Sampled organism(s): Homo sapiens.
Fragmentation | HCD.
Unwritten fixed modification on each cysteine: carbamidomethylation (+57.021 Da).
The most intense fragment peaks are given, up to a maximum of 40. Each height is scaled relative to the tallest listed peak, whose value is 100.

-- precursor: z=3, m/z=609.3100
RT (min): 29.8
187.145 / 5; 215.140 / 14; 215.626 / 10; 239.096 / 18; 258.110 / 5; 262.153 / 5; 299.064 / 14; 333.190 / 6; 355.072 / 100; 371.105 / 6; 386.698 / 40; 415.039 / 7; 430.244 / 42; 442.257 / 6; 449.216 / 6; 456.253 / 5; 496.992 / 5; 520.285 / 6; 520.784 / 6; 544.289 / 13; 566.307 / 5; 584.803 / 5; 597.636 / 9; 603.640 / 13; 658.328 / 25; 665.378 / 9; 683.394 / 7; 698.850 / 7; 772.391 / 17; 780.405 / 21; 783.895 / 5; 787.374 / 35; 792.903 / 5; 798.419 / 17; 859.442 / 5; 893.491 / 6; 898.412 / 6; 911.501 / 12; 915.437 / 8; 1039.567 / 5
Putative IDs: {"(carb)-GRNRGVDLQENNPASR": "fairly confident, 90%"}
Modified residues: carbamylation on the N-terminus | Molecular formula: C71H120N30O27 | Organism: Homo sapiens
Annotated peaks: y2 = 262.153; y3 = 333.190; y4 = 430.244; y4 2+ = 215.626; y5 = 544.289; y6 = 658.328; y7 = 787.374; y8 = 915.437; b8 2+ = 456.253; b10 2+ = 584.803; b12 2+ = 698.850; y8-NH3 = 898.412; y8-H2O 2+ = 449.216; precursor-NH3 3+ = 603.640